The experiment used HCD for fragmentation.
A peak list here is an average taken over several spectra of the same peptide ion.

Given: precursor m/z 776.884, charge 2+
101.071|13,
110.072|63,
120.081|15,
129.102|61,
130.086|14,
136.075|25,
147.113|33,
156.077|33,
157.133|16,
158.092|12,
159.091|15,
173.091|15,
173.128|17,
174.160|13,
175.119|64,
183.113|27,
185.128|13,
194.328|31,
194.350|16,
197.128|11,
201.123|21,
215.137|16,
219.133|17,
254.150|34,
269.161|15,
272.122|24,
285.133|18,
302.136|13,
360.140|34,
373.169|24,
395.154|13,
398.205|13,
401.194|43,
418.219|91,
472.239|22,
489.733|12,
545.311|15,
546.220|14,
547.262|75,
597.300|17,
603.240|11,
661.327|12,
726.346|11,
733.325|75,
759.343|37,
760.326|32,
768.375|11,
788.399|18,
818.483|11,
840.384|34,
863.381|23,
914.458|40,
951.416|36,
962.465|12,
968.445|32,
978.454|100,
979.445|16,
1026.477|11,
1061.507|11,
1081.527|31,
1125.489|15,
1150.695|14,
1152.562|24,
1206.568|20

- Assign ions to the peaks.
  [(110.072, "imm H"), (951.416, "y8-NH3+"), (840.384, "y7+"), (254.150, "b3-H2O+"), (156.077, "y1+"), (968.445, "y8+"), (1081.527, "y9+"), (183.113, "b2-H2O+"), (1152.562, "y10+"), (272.122, "AEA internal"), (373.169, "TAEA internal"), (472.239, "b5+"), (201.123, "b2+"), (173.128, "a2+"), (597.300, "y5+"), (269.161, "y2+"), (398.205, "y3+"), (302.136, "TAE internal"), (101.071, "imm Q"), (726.346, "y6+"), (768.375, "precursor-NH3++")]

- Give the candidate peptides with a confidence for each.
  VTAEAIQNEAQEIH
Conf.: very high, 99%

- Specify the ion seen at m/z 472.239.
  The peak at m/z 472.239 is b5+: the first 5 residues (VTAEA), charge 1+.

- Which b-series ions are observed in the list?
  b2 and b5.